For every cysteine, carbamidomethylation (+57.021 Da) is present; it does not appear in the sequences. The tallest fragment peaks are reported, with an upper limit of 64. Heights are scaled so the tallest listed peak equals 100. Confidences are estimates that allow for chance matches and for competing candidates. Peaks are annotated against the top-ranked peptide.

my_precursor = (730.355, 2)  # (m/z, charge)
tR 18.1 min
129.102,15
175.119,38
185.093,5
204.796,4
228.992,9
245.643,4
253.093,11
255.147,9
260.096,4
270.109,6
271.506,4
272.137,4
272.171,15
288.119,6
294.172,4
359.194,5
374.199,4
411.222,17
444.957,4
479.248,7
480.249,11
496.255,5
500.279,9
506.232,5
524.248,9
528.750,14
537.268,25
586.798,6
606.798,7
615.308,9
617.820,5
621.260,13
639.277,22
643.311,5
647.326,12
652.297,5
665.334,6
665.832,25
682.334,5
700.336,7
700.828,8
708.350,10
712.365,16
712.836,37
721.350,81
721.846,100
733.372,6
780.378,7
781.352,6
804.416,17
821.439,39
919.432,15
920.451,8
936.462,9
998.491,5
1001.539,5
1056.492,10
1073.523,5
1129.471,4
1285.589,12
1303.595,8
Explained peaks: 175.119 (y1), 821.439 (y7), 411.222 (y7++), 936.462 (y8), 1073.523 (y9), 537.268 (y9++), 586.798 (y10++), 615.308 (y11++), 665.832 (y12++), 288.119 (b3), 524.248 (b5), 639.277 (b6), 781.352 (b8), 1129.471 (b11), 1285.589 (b12), 643.311 (b12++), 733.372 (y6-NH3), 804.416 (y7-NH3), 919.432 (y8-NH3), 1056.492 (y9-NH3), 528.750 (y9-NH3++), 606.798 (y11-NH3++), 270.109 (b3-H2O), 506.232 (b5-H2O), 621.260 (b6-H2O), 496.255 (a5), 721.350 (precursor-H2O++), 721.846 (precursor-NH3++), 253.093 (internal HD)
Rank 1: ETGVHDAAFSNRR, probability 99%
Elemental formula: C60H94N22O21
Monoisotopic mass: 1458.6964 Da
Matched intensity: 67%
Cleavages seen: 9 of 12
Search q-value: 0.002
Precursor neutral mass: 1458.695 Da

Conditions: Conditions of this sample: organism: Metallosphaera javensis; material: whole cells; treatment: none (host monoculture). Protein cleavage by trypsin. The instrument in this experiment was Orbitrap Exploris 480; ions were fragmented by HCD.